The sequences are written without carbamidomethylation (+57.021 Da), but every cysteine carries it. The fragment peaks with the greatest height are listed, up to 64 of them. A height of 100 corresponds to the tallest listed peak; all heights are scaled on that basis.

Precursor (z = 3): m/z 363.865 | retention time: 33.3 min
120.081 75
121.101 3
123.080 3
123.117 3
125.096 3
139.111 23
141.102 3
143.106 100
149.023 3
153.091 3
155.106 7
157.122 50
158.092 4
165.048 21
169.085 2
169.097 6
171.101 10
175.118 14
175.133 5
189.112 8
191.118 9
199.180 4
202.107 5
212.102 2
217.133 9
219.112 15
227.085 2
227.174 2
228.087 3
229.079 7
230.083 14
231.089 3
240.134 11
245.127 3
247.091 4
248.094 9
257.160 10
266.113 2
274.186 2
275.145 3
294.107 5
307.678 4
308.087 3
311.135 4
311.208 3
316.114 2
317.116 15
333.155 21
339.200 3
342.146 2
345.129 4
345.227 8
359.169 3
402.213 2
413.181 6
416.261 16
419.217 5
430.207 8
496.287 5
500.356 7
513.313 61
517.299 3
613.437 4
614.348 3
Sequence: FANPFPAAVR, very high
PTMs: none
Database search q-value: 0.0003
Order taken from the database: F1-A2
Annotated peaks:
m/z 120.081: F immonium
m/z 513.313: y5
m/z 333.155: b3
m/z 416.261: y4
m/z 219.112: b2
m/z 175.118: y1
m/z 240.134: int PAA
m/z 257.160: y5^2
m/z 191.118: a2
m/z 345.227: y3
m/z 430.207: b4
m/z 413.181: b4-17
m/z 496.287: y5-17
m/z 158.092: y1-17
m/z 359.169: int NPF
m/z 339.200: int PAAV
m/z 274.186: y2
m/z 402.213: a4

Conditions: Derived from Homo sapiens. Conditions of this sample: strain: Flp-In 293 T-REx; material: cells; genotype: BirA*-GR3KR SUMOylation-deficient glucocorticoid receptor (K277,293,703R), tetracycline-inducible; treatment: dexamethasone; time: 6 h; extract: Strep-Tactin biotin pull-down. The protease used was trypsin. The measurements used LTQ Orbitrap Elite as the mass spectrometer and HCD for fragmentation.